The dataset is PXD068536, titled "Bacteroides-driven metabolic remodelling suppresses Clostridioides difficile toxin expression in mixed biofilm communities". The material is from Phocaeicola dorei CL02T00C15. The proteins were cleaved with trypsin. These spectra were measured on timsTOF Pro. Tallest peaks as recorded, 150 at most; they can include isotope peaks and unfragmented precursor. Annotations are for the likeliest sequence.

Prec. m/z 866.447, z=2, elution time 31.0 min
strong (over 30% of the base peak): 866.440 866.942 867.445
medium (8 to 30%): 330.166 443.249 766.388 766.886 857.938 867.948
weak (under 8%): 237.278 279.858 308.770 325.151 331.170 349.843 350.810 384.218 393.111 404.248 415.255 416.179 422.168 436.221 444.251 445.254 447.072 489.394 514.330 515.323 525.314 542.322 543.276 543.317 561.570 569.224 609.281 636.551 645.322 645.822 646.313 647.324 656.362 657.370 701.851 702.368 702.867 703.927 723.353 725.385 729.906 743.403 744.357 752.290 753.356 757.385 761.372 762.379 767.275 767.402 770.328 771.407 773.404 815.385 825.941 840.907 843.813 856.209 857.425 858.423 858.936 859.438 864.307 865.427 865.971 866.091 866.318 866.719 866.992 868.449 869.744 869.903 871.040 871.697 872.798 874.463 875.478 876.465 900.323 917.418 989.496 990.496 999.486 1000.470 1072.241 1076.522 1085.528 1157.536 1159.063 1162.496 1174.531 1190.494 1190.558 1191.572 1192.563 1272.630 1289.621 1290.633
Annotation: 404.25 [y3 +EKK]; 761.37 [y6 +NNE]; 874.46 [y7 +I]; 989.50 [y8 +D]; 1076.52 [y9 +S]; 1190.56 [y10 +N]; 1289.62 [y11 +V]; 645.32 [y11^2]; 701.85 [y12^2 +I]; 766.39 [y13^2 +E]; 330.17 [b3 +SIE]; 443.25 [b4 +I]; 542.32 [b5 +V]; 656.36 [b6 +N]; 743.40 [b7 +S]; 858.42 [b8 +D]; 1085.53 [b10 +IN]; 744.36 [y6-17]; 1272.63 [y11-17]; 757.39 [y13-18^2]; 725.39 [b7-18]; 415.26 [a4]; 857.43 [prec-18^2]; 857.94 [prec-17^2]; 866.44 [prec^2]; 416.18 [int(VNSD)]; 331.17 [b3 isotope]; 444.25 [b4 isotope]; 645.82 [y11^2 isotope]; 657.37 [b6 isotope]; 762.38 [y6 isotope]; 766.89 [y13^2 isotope]; 866.94 [prec^2 isotope]; 867.45 [prec^2 2nd isotope]; 867.95 [prec^2 3rd isotope]; 990.50 [y8 isotope]; 1290.63 [y11 isotope]
Suggested sequence: SIEIVNSDINNEEKK (0.99)
Modified residues: none
Share of listed intensity explained: 83%
From protein: DUF5034 domain-containing protein (DWW04_05280, A0A412ZIW3)
Position in protein: 156-170
Taxon: Phocaeicola dorei
Precursor neutral mass: 1730.879 Da